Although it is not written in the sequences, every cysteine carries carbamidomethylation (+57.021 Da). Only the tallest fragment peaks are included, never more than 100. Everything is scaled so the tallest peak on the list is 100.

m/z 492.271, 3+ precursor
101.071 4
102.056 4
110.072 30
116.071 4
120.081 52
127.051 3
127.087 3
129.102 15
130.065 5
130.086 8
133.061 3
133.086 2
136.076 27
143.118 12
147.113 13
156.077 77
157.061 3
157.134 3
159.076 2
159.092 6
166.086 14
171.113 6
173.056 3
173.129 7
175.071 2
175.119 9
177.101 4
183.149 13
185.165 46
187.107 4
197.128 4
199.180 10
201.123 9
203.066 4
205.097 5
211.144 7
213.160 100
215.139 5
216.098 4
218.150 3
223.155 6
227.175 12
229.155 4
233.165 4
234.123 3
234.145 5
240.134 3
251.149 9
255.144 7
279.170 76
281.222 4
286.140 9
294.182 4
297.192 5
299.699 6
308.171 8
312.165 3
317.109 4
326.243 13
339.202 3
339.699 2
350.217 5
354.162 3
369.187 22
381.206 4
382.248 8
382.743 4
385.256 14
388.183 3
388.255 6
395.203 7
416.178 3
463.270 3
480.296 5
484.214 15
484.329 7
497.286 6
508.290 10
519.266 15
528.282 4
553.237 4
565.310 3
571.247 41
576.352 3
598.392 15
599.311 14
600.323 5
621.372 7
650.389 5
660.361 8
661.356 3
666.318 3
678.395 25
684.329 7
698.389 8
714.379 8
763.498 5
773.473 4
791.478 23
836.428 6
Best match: GTVHLIGLLSDGGVH (secure, 99%)
Modified residues: none; Chemical formula: C65H107N19O20; Peptide ends: one end was not made by the enzyme
What each peak is: 110.072 immonium H; 156.077 y(1); 159.076 b(2); 240.134 b(3)-H2O; 255.144 y(2); 312.165 y(3); 317.109 int SDGG; 339.699 b(7)^2; 350.217 int VHL; 369.187 y(4); 395.203 b(4); 484.214 y(5); 508.290 b(5); 553.237 y(6)-H2O; 571.247 y(6); 600.323 y(12)-H2O^2; 621.372 b(6); 660.361 b(14)^2; 666.318 y(7)-H2O; 678.395 b(7); 684.329 y(7); 773.473 b(8)-H2O; 791.478 b(8); 836.428 y(9)-H2O

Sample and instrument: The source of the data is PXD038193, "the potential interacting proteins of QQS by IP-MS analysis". The sample comes from Arabidopsis thaliana. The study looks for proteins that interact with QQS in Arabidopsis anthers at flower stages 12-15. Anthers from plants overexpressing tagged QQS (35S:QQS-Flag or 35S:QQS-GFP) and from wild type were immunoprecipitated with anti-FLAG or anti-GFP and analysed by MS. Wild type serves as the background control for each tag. The sample: material: anthers; time: flower stage 12-15; genotype: QQS overexpression (35S:QQS-Flag); extract: anti-FLAG immunoprecipitation. For digestion, trypsin was used. MS instrument: LTQ | fragmentation: HCD.